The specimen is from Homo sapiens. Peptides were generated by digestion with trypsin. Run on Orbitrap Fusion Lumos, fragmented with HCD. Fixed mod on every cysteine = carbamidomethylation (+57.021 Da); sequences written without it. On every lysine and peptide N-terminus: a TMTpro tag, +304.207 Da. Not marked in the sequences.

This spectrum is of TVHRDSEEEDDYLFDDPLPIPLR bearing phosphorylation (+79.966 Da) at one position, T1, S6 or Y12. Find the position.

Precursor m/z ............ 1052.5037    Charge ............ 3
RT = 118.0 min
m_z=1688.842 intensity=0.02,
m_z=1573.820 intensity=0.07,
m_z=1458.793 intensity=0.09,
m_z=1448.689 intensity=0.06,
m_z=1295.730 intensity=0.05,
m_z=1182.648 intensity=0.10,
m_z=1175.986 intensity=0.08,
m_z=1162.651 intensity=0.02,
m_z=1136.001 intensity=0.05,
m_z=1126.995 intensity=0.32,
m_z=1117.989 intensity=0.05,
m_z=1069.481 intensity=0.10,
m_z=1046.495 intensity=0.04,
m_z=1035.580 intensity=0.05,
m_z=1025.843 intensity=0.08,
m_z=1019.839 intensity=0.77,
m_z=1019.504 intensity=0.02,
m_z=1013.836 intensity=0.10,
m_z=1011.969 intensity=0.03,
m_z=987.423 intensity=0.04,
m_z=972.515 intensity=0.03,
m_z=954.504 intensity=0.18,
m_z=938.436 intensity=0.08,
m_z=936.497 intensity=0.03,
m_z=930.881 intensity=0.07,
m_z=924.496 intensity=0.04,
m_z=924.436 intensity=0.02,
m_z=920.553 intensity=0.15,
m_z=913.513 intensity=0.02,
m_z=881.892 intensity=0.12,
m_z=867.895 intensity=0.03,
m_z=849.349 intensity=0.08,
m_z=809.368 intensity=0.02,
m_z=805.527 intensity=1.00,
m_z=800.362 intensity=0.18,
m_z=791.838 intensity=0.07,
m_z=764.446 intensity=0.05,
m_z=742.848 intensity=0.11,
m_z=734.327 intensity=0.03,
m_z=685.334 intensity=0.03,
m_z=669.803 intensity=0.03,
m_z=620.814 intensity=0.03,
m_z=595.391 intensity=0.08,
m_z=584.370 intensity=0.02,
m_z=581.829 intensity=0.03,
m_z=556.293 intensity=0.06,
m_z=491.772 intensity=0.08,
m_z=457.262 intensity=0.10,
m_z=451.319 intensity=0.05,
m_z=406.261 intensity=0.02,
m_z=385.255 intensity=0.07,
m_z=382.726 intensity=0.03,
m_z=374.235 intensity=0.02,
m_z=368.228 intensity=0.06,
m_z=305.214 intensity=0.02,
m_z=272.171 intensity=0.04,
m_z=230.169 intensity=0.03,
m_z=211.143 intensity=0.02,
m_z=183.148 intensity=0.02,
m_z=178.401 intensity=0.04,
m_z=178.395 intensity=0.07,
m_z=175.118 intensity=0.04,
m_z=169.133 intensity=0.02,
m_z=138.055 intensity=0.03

b1 at 406.261, b5++ at 457.262 and b5 at 913.513: consistent with S6, not with T1. Looking at b11++ at 849.349, y12 at 1458.793 and y13 at 1573.820, the match is with S6, not with Y12. The peptide is TVHRDS(+79.97)EEEDDYLFDDPLPIPLR; the site is S6.

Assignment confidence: 99%
Annotated peaks:
y7: 805.527
parent-H3PO4+++: 1019.839
b16-H3PO4++: 1126.995
b11-H3PO4++: 800.362
y8: 920.553
b12-H3PO4++: 881.892
b10-H3PO4++: 742.848
b15-H3PO4++: 1069.481
y10: 1182.648
b5++: 457.262
y12: 1458.793
y5: 595.391
b11++: 849.349
b13-H3PO4++: 938.436
b16++: 1175.986
b6-H3PO4++: 491.772
b12++: 930.881
y13: 1573.820
y3: 385.255
b10++: 791.838
b7-H3PO4++: 556.293
y3-NH3: 368.228
y9: 1035.580
y11: 1295.730
parent-H2O+++: 1046.495
b13++: 987.423
y1: 175.118
b8-H3PO4++: 620.814
b14-H3PO4++: 1011.969
b9-H3PO4++: 685.334
b8++: 669.803
b9++: 734.327
int(PL-CO): 183.148
b1: 406.261
int(PL): 211.143
cleaved tag: 305.214
y14: 1688.842
b5: 913.513